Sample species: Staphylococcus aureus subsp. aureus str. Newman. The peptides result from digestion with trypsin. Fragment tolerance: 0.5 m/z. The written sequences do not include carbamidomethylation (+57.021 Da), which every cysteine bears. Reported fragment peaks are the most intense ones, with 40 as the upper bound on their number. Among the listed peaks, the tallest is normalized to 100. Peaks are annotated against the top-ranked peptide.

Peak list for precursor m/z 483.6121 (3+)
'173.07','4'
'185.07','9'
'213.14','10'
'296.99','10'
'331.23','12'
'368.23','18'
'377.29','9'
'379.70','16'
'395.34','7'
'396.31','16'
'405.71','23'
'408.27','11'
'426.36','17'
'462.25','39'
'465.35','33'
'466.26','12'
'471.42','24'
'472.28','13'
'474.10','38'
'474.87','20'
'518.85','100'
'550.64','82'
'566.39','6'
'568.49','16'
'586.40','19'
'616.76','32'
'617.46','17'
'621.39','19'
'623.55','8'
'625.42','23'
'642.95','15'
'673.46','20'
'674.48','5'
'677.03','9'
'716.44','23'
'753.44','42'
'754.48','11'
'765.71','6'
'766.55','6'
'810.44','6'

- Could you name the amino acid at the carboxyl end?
  That is lysine (K).

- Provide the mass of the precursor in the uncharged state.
  The m/z less the proton mass (1.00728), all multiplied by 3, is 1447.814 Da.

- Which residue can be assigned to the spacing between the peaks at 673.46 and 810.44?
  Difference 136.98, in line with histidine (H) (residue mass 137.06).

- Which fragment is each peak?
  y3+ +ALK 331.23, y7+ 673.46, y8+ +H 810.44, y8++ 405.71, y9++ +L 462.25, y10++ +I 518.85, y11++ +V 568.49, y12++ +N 625.42, b9++ 474.10, b4-H2O+ 395.34, b4-NH3+ 396.31, b6-H2O+ 621.39, b8-H2O++ 408.27, b12-H2O++ 586.40, b13-H2O++ 642.95, b7-H2O++ or y11+++ 379.70, y7+ M+1 674.48

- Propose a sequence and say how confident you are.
  - QANVILHGIGDALK	very strong